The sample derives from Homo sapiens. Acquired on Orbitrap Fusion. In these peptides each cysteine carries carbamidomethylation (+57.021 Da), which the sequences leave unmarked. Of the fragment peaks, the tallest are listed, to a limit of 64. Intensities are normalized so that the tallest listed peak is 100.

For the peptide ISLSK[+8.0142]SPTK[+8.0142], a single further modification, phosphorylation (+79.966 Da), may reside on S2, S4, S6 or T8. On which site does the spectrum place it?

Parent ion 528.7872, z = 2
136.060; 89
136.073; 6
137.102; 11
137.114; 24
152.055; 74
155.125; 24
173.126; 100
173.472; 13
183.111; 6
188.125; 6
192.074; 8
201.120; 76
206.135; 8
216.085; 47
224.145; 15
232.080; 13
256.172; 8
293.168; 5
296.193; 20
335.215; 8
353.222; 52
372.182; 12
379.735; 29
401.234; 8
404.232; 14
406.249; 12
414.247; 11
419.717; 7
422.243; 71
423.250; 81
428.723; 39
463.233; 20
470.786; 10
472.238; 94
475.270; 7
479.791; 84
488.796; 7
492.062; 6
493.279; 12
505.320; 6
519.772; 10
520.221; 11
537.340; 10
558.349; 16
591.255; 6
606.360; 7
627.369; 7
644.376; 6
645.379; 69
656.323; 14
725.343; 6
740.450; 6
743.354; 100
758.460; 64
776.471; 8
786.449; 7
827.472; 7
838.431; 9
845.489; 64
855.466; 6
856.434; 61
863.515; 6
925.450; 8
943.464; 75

The location is S6: ISLSK[+8.0142]S[+79.9663]PTK[+8.0142]. Compatible with y4 at 520.221, b5 at 537.340 and y5 at 656.323: S6. Not compatible: S4. Evidence: y2 at 256.172 and y3 at 353.222. Fits S6. Does not fit T8. Localization to S6 is in line with b2 at 201.120, y6 at 743.354 and y7 at 856.434; localization to S2 is not.

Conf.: near certain
Assignments:
137.114: y1-H2O
155.125: y1
173.126: a2
183.111: b2-H2O
201.120: b2
206.135: SK[+8.0142]-H2O internal
224.145: SK[+8.0142] internal
256.172: y2
296.193: b3-H2O
335.215: y3-H2O
353.222: y3
372.182: y6^2
379.735: y7-H3PO4^2
401.234: b4
419.717: y7-H2O^2
422.243: y4-H3PO4
423.250: y8-H3PO4^2
428.723: y7^2
463.233: y8-H2O^2
472.238: y8^2
479.791: precursor-H3PO4^2
519.772: precursor-H2O^2
520.221: y4
537.340: b5
558.349: y5-H3PO4
606.360: b6-H3PO4
645.379: y6-H3PO4
656.323: y5
725.343: y6-H2O
743.354: y6
758.460: y7-H3PO4
838.431: y7-H2O
845.489: y8-H3PO4
856.434: y7
925.450: y8-H2O
943.464: y8